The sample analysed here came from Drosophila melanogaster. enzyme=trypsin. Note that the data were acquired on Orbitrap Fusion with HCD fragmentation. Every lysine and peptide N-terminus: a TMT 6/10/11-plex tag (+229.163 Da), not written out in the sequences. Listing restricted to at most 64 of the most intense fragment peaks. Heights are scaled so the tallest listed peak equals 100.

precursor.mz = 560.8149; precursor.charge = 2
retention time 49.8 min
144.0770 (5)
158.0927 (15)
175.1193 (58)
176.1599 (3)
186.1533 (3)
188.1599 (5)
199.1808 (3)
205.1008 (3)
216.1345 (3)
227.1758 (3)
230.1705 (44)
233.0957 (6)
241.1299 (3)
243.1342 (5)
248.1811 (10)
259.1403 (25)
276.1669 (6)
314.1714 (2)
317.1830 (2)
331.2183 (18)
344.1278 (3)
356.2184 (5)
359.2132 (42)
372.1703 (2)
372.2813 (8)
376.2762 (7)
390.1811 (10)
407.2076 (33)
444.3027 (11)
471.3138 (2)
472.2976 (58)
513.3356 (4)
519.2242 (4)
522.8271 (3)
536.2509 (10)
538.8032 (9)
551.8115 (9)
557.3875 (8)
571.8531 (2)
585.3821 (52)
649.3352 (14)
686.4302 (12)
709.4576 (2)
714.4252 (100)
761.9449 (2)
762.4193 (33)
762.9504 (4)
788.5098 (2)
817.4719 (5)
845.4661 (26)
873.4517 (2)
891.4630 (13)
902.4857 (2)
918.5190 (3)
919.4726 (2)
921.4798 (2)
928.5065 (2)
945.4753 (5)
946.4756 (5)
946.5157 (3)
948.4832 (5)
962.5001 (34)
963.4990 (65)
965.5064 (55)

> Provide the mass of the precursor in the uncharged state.
1119.615 Da. Working: subtract the proton mass 1.00728 from the m/z, then multiply by 2.

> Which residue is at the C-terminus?
Arginine, R.

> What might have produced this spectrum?
ELIEMTR
Chance of being right: 99%

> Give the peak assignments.
158.09	y1-NH3
175.12	y1
199.18	int LI-CO
205.10	int MT-CO
227.18	int LI
230.17	tag ion
233.10	int MT
243.13	int IE
259.14	y2-NH3
276.17	y2
331.22	a1
356.22	int LIE
359.21	b1
390.18	y3-NH3
407.21	y3
444.30	a2
472.30	b2
519.22	y4-NH3
536.25	y4
551.81	prec-H2O^2
557.39	a3
585.38	b3
649.34	y5
686.43	a4
714.43	b4
762.42	y6
817.47	a5
845.47	b5
918.52	a6
928.51	b6-H2O
946.52	b6

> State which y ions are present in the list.
y1, y2, y3, y4, y5 and y6.

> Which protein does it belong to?
CAP, isoform AC (CAP, A0A6M3QH40), residues 785 to 791.